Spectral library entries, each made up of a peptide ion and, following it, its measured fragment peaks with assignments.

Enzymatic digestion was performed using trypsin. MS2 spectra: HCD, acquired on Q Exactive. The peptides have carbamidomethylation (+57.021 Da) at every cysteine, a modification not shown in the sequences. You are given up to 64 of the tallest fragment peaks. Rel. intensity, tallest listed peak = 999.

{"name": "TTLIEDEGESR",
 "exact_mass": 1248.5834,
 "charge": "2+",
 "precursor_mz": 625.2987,
 "data": [[821.328, 999, "y(7)"], [934.406, 648, "y(8)"], [298.175, 456, "b(3)-H2O"], [185.092, 372, "b(2)-H2O"], [1047.498, 335, "y(9)"], [692.283, 329, "y(6)"], [577.258, 321, "y(5)"], [210.025, 287], [130.086, 214], [203.103, 201, "b(2)"], [175.108, 196, "a(2)"], [178.053, 184], [199.181, 180, "int LI-CO"], [262.151, 150, "y(2)"], [803.316, 127, "y(7)-H2O"], [448.216, 108, "y(4)"], [316.186, 105, "b(3)"], [934.197, 99], [187.144, 87], [227.176, 82, "int LI"], [157.098, 73], [211.743, 68], [129.102, 67], [431.928, 65], [254.148, 64], [417.715, 64], [463.126, 61], [264.147, 55], [172.713, 54], [132.606, 53]]}
Certainty: confident, 99%

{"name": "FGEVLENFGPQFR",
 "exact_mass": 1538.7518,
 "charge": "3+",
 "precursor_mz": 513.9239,
 "data": [[120.081, 999, "F immonium"], [163.112, 618], [547.298, 468, "y(4)"], [604.321, 453, "y(5)"], [801.479, 243], [334.139, 202, "b(3)"], [178.053, 199], [199.181, 171], [187.071, 145, "int GE"], [863.377, 145], [751.384, 140, "y(6)"], [159.076, 130, "int GE-CO"], [210.026, 115], [205.098, 115, "b(2)"], [433.212, 115, "b(4)"], [274.153, 114, "y(4)++"], [450.248, 109, "y(3)"], [322.187, 105, "y(2)"], [107.049, 100], [175.119, 98, "y(1)"], [865.413, 98], [523.303, 91], [286.140, 79, "int GEV"], [135.081, 78], [102.055, 76, "E immonium"], [333.179, 68], [243.135, 67, "int LE"], [808.464, 65], [688.387, 65], [914.563, 60], [136.076, 59], [227.175, 58], [160.043, 58], [226.118, 56, "int PQ"], [303.367, 56], [132.404, 54], [133.086, 52], [246.127, 51], [306.241, 50], [661.745, 50], [559.346, 49], [246.930, 49], [595.819, 48], [155.082, 47, "int GP"], [581.690, 46], [405.216, 46, "a(4)"], [265.639, 43, "y(4)-NH3++"], [118.592, 40]]}
Certainty: confident, 99%